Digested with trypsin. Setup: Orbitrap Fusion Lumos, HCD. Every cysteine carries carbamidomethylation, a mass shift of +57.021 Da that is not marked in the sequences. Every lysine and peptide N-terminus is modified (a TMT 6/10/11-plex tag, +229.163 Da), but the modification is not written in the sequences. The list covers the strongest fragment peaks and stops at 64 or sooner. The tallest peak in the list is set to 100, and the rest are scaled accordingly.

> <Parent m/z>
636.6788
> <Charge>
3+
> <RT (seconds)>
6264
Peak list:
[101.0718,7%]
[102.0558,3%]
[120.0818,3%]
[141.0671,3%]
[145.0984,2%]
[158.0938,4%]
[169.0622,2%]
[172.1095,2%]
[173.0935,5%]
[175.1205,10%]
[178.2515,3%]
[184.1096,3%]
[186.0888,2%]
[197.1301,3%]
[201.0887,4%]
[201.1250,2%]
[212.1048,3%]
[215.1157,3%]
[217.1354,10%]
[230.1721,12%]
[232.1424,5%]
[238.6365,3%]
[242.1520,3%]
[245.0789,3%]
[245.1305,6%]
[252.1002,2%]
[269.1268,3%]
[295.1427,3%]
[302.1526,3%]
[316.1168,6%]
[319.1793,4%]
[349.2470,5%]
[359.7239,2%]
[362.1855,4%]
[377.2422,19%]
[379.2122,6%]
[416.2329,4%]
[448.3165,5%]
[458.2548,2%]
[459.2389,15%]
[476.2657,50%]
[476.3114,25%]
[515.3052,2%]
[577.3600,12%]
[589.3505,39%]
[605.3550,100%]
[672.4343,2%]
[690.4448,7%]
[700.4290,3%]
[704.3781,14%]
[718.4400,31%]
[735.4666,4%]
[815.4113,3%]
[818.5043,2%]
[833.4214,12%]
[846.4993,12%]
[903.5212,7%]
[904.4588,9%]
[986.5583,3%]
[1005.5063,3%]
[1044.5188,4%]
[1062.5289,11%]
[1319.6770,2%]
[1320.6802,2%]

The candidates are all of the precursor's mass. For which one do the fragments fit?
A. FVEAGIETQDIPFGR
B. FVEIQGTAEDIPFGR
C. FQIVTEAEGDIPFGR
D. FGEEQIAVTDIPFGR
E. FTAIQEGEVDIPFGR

The answer is B. Compare the matched b and y ions: 13 for A, 18 for B, 10 for C, 9 for D and 9 for E.

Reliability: near certain
Fragment annotation: imm(Q) (101.07), imm(E) (102.06), imm(F) (120.08), internal TA-CO (145.10), y1-NH3 (158.09), internal TA (173.09), y1 (175.12), internal QG (186.09), internal AE (201.09), y2-NH3 (215.12), internal PF-CO (217.14), whole tag (230.17), y2 (232.14), y4++ (238.64), internal IQ (242.15), internal ED (245.08), internal PF (245.13), internal PFG (302.15), internal AED (316.12), a1 (349.25), y3-NH3 (362.19), b1 (377.24), y3 (379.21), a2 (448.32), y4-H2O (458.25), y4-NH3 (459.24), y4 (476.27), b2 (476.31), a3 (577.36), y5 (589.35), b3 (605.36), a4 (690.44), b4-H2O (700.43), y6 (704.38), b4 (718.44), y7-H2O (815.41), a5 (818.50), y7 (833.42), b5 (846.50), b6 (903.52), y8 (904.46), b7-H2O (986.56), y9 (1005.51), y10-H2O (1044.52), y10 (1062.53), b10 (1319.68), b10 13C (1320.68)